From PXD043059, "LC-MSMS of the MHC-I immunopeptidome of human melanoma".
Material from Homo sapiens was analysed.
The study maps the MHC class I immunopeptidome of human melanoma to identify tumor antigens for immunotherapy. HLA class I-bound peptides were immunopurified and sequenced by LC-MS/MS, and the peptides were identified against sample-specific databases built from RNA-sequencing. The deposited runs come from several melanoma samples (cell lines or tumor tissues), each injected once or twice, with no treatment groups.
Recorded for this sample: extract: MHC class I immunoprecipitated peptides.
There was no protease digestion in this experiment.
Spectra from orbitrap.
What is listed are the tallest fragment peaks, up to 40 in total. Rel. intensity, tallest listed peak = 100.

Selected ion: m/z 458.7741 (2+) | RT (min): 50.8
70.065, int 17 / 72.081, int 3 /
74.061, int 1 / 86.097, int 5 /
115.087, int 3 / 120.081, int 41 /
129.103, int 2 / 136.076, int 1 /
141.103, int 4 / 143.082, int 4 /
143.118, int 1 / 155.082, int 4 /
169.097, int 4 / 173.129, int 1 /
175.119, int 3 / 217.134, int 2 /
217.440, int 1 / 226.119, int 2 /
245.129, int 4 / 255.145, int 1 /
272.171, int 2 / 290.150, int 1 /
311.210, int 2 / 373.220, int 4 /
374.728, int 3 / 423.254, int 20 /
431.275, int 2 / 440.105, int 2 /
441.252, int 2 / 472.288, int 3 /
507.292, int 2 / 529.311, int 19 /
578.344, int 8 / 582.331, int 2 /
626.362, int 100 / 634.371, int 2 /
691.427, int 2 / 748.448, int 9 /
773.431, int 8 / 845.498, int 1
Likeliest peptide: APGIFKQR (prob. 0.99)
Modified residues: none
Calculated mass: 915.5290 Da
Precursor error: +5.0 ppm
Bonds covered: 6 of 7
Precursor neutral mass: 915.534 Da
Order taken from the database: K6-Q7
Assignments:
  70.07 imm P
  86.10 imm L/I
  120.08 imm F
  141.10 a2
  155.08 int. PG
  169.10 b2
  175.12 y1
  226.12 b3
  374.73 y6^2
  423.25 y7^2
  431.28 y3
  578.34 y4
  691.43 y5
  748.45 y6
  845.50 y7
Likely interfering peptide: AAFPGVTPR (2+), giving b2 143.08, y2 272.17, b3 290.15, y3 373.22, y4 472.29, y5 529.31, y6 626.36, y7 773.43